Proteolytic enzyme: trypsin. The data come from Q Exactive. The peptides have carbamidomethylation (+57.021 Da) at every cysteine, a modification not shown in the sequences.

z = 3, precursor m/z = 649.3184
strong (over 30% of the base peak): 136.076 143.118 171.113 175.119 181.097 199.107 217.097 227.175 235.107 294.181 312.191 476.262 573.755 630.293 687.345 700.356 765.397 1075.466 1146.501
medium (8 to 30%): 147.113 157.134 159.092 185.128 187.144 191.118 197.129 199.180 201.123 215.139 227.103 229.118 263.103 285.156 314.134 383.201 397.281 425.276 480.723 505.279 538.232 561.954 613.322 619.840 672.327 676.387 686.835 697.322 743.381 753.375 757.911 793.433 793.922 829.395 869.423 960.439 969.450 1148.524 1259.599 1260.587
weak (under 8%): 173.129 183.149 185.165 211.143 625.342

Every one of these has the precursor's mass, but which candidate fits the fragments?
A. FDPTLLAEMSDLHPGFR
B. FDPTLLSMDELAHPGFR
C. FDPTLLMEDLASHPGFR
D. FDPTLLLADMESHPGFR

D; FDPTLLLADMESHPGFR. The matched b and y ions number 8 for A, 8 for B, 9 for C and 16 for D.

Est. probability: 99%
Explained peaks: 175.119 = y_1 | 235.107 = a_2 | 263.103 = b_2 | 294.181 = internal-PTL-H2O | 312.191 = internal-PTL | 314.134 = internal-DPT | 425.276 = internal-PTLL | 476.262 = y_4 | 480.723 = y_8++ | 538.232 = y_9++ | 561.954 = y_15+++ | 573.755 = y_10++ | 613.322 = y_5 | 630.293 = y_11++ | 686.835 = y_12++ | 700.356 = y_6 | 743.381 = y_13++ | 829.395 = y_7 | 960.439 = y_8 | 1075.466 = y_9 | 1146.501 = y_10 | 1259.599 = y_11